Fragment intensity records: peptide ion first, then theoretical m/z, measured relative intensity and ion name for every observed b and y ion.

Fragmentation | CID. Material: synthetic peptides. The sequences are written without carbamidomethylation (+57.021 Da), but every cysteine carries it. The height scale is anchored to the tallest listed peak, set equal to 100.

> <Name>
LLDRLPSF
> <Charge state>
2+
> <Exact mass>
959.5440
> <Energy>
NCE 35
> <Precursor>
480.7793
mz,Abund,assignment
166.086,27,y1+
227.175,25,b2+
253.118,4,y2+
306.197,1,b5++
342.202,6,b3+
350.171,51,y3+
354.724,18,b6++
367.695,1,y6++
398.240,32,b7++
424.237,7,y7++
463.255,22,y4+
498.303,7,b4+
611.388,70,b5+
619.356,6,y5+
708.440,2,b6+
734.383,100,y6+
795.472,42,b7+
847.467,7,y7+
$$$$

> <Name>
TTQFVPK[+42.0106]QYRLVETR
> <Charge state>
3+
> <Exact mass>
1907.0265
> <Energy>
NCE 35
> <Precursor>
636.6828
mz,Abund,assignment
203.103,2,b2+
276.167,4,y2+
331.161,2,b3+
478.230,6,b4+
532.796,1,y8++
577.298,13,b5+
617.362,1,y5+
666.375,100,y10++
674.351,2,b6+
715.909,31,y11++
789.444,70,y12++
816.941,2,b13++
844.456,4,b7+
853.473,39,y13++
$$$$

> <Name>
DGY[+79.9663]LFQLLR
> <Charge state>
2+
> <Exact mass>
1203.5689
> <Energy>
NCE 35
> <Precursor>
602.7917
mz,Abund,assignment
175.119,8,y1+
288.203,31,y2+
401.287,62,y3+
416.085,50,b3+
516.768,7,y7++
529.169,100,b4+
545.278,7,y8++
676.238,98,b5+
789.498,70,y6+
804.296,23,b6+
917.380,22,b7+
1030.464,31,b8+
1032.528,7,y7+
$$$$

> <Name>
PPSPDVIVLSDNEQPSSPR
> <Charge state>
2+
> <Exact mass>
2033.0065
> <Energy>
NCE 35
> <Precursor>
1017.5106
mz,Abund,assignment
359.204,4,y3+
379.198,4,b4+
446.236,3,y4+
494.225,56,b5+
543.289,55,y5+
558.749,4,y10++
593.293,27,b6+
615.291,1,y11++
671.347,38,y6+
706.377,31,b7+
721.368,3,y13++
770.902,2,y14++
800.390,13,y7+
805.445,27,b8+
828.415,5,y15++
876.942,7,y16++
914.433,100,y8+
918.529,25,b9+
920.458,9,y17++
968.984,12,y18++
1005.562,7,b10+
1029.460,20,y9+
1116.492,86,y10+
1120.589,61,b11+
1229.576,72,y11+
1234.631,3,b12+
1328.644,80,y12+
1363.674,16,b13+
1441.728,47,y13+
1491.733,13,b14+
1540.797,48,y14+
1655.823,2,y15+
1675.817,1,b16+
1752.876,24,y16+
1762.849,1,b17+
1839.908,7,y17+
1859.902,3,b18+
1936.961,1,y18+
$$$$

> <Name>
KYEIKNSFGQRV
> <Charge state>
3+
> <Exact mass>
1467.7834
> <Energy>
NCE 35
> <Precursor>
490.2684
mz,Abund,assignment
274.187,1,y2+
292.166,2,b2+
388.719,2,b6++
402.246,3,y3+
404.209,4,y7++
421.208,3,b3+
432.235,6,b7++
459.267,20,y4+
468.257,11,y8++
505.769,2,b8++
524.799,10,y9++
534.292,5,b4+
589.320,11,y10++
606.336,11,y5+
662.387,21,b5+
670.852,100,y11++
676.359,6,b11++
693.368,9,y6+
807.411,6,y7+
$$$$

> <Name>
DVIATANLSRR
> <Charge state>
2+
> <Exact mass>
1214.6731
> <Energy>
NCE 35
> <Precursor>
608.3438
mz,Abund,assignment
175.119,3,y1+
215.103,7,b2+
323.193,1,y5++
328.187,8,b3+
358.712,2,y6++
399.224,3,b4+
409.236,2,y7++
418.252,2,y3+
444.754,5,y8++
500.271,2,b5+
501.296,10,y9++
531.336,2,y4+
550.830,100,y10++
571.309,1,b6+
645.379,2,y5+
716.416,2,y6+
798.436,1,b8+
817.464,3,y7+
888.501,3,y8+
1001.585,1,y9+
1041.569,9,b10+
$$$$

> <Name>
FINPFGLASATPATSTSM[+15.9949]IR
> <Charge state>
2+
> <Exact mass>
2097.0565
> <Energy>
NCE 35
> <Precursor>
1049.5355
mz,Abund,assignment
375.203,2,b3+
472.255,1,b4+
522.270,3,y4+
576.290,2,y11++
619.324,3,b5+
623.318,5,y5+
676.345,5,b6+
710.350,8,y6+
711.867,3,y14++
740.377,5,y15++
789.429,13,b7+
811.398,10,y7+
860.466,22,b8+
862.438,59,y17++
882.435,3,y8+
919.459,14,y18++
947.499,8,b9+
976.001,3,y19++
979.488,100,y9+
1018.536,40,b10+
1080.535,55,y10+
1119.583,30,b11+
1151.573,22,y11+
1238.604,42,y12+
1287.673,2,b13+
1309.642,32,y13+
1388.721,5,b14+
1422.726,4,y14+
1475.753,2,b15+
1479.747,9,y15+
1576.801,3,b16+
1626.816,2,y16+
1723.868,4,y17+
1837.911,2,y18+
1923.952,3,b19+
$$$$

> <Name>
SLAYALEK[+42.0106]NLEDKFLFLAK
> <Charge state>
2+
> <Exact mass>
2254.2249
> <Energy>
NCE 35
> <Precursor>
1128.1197
mz,Abund,assignment
331.234,8,y3+
435.224,4,b4+
478.302,29,y4+
506.261,9,b5+
555.813,1,y9++
573.314,2,b10++
591.386,19,y5+
619.345,8,b6+
669.377,2,y11++
695.348,2,b12++
738.455,24,y6+
748.388,14,b7+
754.430,8,y12++
759.396,14,b13++
818.951,13,y13++
832.930,16,b14++
866.550,100,y7+
875.493,36,y14++
889.472,16,b15++
911.011,33,y15++
918.493,22,b8+
963.006,14,b16++
981.577,32,y8+
992.543,58,y16++
1019.548,9,b17++
1028.062,13,y17++
1032.536,12,b9+
1055.067,11,b18++
1084.604,13,y18++
1110.619,60,y9+
1145.620,21,b10+
1223.703,24,y10+
1274.663,19,b11+
1337.746,55,y11+
1389.690,49,b12+
1507.852,50,y12+
1517.785,7,b13+
1636.895,34,y13+
1664.853,12,b14+
1749.979,25,y14+
1777.937,23,b15+
1821.016,12,y15+
1925.005,14,b16+
$$$$

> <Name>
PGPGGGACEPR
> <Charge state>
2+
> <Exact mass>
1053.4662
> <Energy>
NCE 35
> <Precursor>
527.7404
mz,Abund,assignment
155.081,1,b2+
175.119,2,y1+
272.172,29,y2+
309.156,3,b4+
366.177,4,b5+
401.214,2,y3+
423.199,1,b6+
450.703,100,y9++
479.214,28,y10++
494.236,3,b7+
561.245,5,y4+
632.282,3,y5+
654.266,1,b8+
689.304,7,y6+
746.325,10,y7+
783.309,27,b9+
803.346,9,y8+
900.399,7,y9+
957.421,5,y10+
$$$$